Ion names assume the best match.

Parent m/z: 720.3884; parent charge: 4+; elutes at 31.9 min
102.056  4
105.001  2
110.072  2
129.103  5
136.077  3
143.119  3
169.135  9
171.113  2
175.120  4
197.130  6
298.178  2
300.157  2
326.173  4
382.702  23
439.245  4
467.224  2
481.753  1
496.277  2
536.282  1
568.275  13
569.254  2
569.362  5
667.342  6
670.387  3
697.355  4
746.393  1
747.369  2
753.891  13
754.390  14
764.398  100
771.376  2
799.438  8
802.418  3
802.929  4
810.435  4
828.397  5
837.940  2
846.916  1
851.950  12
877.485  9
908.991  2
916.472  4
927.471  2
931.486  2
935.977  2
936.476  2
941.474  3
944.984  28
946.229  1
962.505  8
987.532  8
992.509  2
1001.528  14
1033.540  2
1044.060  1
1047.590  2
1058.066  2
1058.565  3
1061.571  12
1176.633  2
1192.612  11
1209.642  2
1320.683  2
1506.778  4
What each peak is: imm E (102.056); imm Y (136.077); int(GI-CO) (143.119); int(PV-CO) (169.135); int(GI) (171.113); y1 (175.120); int(PV) (197.130); int(PVT) (298.178); int(EGI) (300.157); int(EPV) (326.173); y6++ (382.702); y7++ (439.245); y3 (467.224); b8++ (481.753); int(PVEGI) (496.277); y4 (568.275); y5 (667.342); b6 (670.387); y6-H2O (746.393); y6-NH3 (747.369); b13++ (753.891); b13++ isotope (754.390); y6 (764.398); b7 (799.438); b14++ (802.418); b15++ (851.950); y7 (877.485); b16++ (916.472); b17-H2O++ (935.977); b17-NH3++ (936.476); b17++ (944.984); b8 (962.505); b18-H2O++ (992.509); b18++ (1001.528); y9 (1047.590); b19++ (1058.066); b19++ isotope (1058.565); b9 (1061.571); y10 (1176.633); b10 (1192.612); b13 (1506.778)
What it could be:
  ARELVTEYVMKGEPVEGIIPVTYER | confident
Formula: C129H208N32O40S | Precursor error: +10.4 ppm | Share of listed intensity explained: 85% | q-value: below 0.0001 | Precursor neutral mass: 2877.524 Da

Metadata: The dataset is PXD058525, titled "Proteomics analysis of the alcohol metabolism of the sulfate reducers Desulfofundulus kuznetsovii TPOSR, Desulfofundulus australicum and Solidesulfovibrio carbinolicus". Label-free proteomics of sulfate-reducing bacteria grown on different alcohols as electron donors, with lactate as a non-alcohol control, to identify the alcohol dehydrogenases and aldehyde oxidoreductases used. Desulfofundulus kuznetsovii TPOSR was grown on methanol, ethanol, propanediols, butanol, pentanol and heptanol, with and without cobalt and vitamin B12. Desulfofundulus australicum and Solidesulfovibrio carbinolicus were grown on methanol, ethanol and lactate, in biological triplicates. Mid-exponential cells pelleted, sonicated, reduced (DTT), urea-denatured, acrylamide-alkylated, protein aggregation capture on magnetic beads, on-bead trypsin digestion, C8 cleanup; label-free nLC-MS/MS on Orbitrap Exploris 480. Sample details: material: cells; genotype: wild type; treatment: electron donor: ethanol; dose: 20 mM; medium: sulfate basal medium with cobalt and vitamin B12; time: mid-exponential phase. Enzyme used for proteolysis: trypsin. Which instrument and fragmentation? Orbitrap Exploris 480 and HCD.